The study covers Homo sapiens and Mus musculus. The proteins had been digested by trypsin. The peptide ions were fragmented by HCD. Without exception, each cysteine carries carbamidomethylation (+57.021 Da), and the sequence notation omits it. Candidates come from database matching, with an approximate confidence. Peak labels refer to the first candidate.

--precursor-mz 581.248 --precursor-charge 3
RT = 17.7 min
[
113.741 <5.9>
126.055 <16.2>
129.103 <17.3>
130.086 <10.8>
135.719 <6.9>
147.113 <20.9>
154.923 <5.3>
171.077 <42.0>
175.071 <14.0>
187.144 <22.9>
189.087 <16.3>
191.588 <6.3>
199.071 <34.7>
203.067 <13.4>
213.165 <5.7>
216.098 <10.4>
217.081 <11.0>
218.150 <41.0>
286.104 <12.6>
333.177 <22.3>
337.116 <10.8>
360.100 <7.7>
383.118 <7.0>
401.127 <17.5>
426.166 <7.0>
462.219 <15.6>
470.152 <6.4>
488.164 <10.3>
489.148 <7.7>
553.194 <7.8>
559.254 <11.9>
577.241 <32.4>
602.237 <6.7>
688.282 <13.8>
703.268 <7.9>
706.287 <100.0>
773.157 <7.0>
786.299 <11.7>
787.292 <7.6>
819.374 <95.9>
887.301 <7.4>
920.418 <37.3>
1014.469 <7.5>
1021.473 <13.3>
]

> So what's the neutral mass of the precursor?
(m/z − 1.00728) × 3 = 1740.722 Da.

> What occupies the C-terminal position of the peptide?
It is lysine (K).

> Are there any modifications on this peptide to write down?
No, nothing to report.

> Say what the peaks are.
y1-H2O: 129.103
y1-NH3: 130.086
y1: 147.113
SS internal: 175.071
a2: 189.087
b2-H2O: 199.071
SD internal: 203.067
TN internal: 216.098
b2: 217.081
y2: 218.150
b3-H2O: 286.104
y3: 333.177
b4-H2O: 401.127
y4: 462.219
b5-H2O: 488.164
EDED internal: 489.148
y10-H2O++: 559.254
y5: 577.241
y6-H2O: 688.282
y6: 706.287
y7: 819.374
y8: 920.418
y9: 1021.473

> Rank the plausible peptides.
ESSDSTNTTIEDEDAK 0.99